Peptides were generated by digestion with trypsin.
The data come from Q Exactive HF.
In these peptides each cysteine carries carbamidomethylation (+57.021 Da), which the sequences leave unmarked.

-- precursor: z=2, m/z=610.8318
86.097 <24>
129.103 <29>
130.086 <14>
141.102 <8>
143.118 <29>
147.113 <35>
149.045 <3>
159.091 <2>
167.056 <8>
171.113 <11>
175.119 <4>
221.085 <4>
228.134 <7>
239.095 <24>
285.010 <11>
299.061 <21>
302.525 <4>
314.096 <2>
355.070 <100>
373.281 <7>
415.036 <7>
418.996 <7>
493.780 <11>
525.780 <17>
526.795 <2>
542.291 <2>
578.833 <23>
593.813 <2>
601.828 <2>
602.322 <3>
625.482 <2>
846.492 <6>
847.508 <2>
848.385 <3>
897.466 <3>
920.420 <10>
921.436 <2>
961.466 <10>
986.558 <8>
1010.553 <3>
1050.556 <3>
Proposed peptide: GIGM[Oxidation]TKEDLIK (very high, 99%)
Mods: oxidation on M4 | Cleavages seen: 6 of 10 | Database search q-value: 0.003 | Neutral mass: 1219.649 Da
Labelled peaks: 86.097 = imm L/I | 129.103 = y1-H2O | 130.086 = y1-NH3 | 143.118 = a2 | 147.113 = y1 | 171.113 = b2 | 228.134 = b3 | 373.281 = y3 | 493.780 = y9-CH4SO(2+) | 525.780 = y9(2+) | 578.833 = precursor-CH4SO(2+) | 601.828 = precursor-H2O(2+) | 602.322 = precursor-NH3(2+) | 846.492 = y7 | 848.385 = b8 | 897.466 = b9-CH4SO | 961.466 = b9 | 986.558 = y9-CH4SO | 1010.553 = b10-CH4SO | 1050.556 = y9